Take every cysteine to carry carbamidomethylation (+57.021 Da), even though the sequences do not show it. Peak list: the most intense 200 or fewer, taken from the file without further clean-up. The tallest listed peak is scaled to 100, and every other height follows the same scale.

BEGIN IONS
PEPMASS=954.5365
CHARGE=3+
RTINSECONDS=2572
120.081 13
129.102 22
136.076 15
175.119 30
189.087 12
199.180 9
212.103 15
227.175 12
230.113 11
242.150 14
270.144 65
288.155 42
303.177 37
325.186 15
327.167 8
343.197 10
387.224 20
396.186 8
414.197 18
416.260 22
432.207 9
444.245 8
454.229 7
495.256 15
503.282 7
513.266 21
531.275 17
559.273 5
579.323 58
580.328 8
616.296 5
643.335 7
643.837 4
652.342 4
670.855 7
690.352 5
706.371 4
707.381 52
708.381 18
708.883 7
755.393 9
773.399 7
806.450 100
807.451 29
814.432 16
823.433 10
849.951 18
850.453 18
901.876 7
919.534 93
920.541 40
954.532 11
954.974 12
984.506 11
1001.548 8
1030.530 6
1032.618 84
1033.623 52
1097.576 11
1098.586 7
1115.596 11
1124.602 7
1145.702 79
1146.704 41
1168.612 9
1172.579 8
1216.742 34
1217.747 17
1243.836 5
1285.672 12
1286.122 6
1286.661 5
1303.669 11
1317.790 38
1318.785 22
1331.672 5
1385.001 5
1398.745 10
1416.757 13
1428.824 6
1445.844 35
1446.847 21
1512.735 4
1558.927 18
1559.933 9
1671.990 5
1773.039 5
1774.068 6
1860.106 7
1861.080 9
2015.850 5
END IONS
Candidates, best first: {"STVVGSPTSSVSTLIQTAILIVQYLQR": "99%"}
Elemental formula: C127H217N33O41; Calculated mass: 2860.5910 Da; Error: -1.2 ppm; Backbone bonds with an ion: 19 of 26; Organism: Homo sapiens; Neutral mass: 2860.588 Da
Marked peaks:
imm. Y 136.076
y1 175.119
b2 189.087
internal LI-28 199.180
internal QT-18 212.103
internal LI 227.175
internal QT 230.113
internal IQ 242.150
b3-18 270.144
b3 288.155
y2 303.177
internal IQT-18 325.186
internal IQT 343.197
b4 387.224
y3 416.260
b5 444.245
a6 503.282
b6-18 513.266
b6 531.275
internal PTSSVS 559.273
y4 579.323
y4 13C 580.328
y5-17 690.352
y5 707.381
y5 13C 708.381
y6 806.450
y6 13C 807.451
y7 919.534
y7 13C 920.541
p^3 954.532
b11-18 984.506
y8 1032.618
y8 13C 1033.623
y9 1145.702
y9 13C 1146.704
b13-18 1172.579
y10 1216.742
y10 13C 1217.747
b14-18 1285.672
b14 1303.669
y11 1317.790
y11 13C 1318.785
b15-18 1398.745
b15 1416.757
y12-17 1428.824
y12 1445.844
y12 13C 1446.847
y13 1558.927
y13 13C 1559.933
y16 1860.106

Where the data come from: In terms of species, the sample is from Homo sapiens. The peptides come from proteins digested with trypsin. Fragmented using HCD.